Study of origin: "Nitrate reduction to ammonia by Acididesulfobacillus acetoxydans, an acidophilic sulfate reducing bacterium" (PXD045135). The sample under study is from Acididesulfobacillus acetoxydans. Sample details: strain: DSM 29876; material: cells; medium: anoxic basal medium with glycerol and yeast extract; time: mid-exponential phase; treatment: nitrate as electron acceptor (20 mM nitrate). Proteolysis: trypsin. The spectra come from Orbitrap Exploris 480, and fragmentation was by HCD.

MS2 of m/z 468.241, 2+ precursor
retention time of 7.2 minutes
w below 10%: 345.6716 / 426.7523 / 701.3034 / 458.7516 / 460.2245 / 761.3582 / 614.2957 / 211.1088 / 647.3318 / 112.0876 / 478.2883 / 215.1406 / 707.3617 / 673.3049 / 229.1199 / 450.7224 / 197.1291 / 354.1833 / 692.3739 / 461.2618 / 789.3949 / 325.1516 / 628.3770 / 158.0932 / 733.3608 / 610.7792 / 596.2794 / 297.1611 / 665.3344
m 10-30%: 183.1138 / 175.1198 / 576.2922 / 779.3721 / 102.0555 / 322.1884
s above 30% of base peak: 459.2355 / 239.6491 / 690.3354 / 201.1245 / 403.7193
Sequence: EVNDRFR
Probability: 99%
Formula: C39H62N14O13
Calculated monoisotopic mass: 934.4621 Da
Protein match: Mycofactocin maturase MftC (DEACI_2419, A0A8S0WYZ7)
Residues: 148-154
Peak labels: 459.2355 is precursor-H2O^2+, 690.3354 is y5-NH3, 201.1245 is a2, 403.7193 is y6^2+, 175.1198 is y1, 576.2922 is y4-NH3, 102.0555 is a1, 322.1884 is y2, 345.6716 is y5-NH3^2+, 761.3582 is b6, 614.2957 is b5, 211.1088 is b2-H2O, 112.0876 is immonium R-NH3, 478.2883 is y3, 707.3617 is y5, 229.1199 is b2, 354.1833 is y5^2+, 461.2618 is y3-NH3, 789.3949 is y6-NH3, 325.1516 is b3-H2O, 158.0932 is y1-NH3, 733.3608 is a6, 596.2794 is b5-H2O, 297.1611 is y4^2+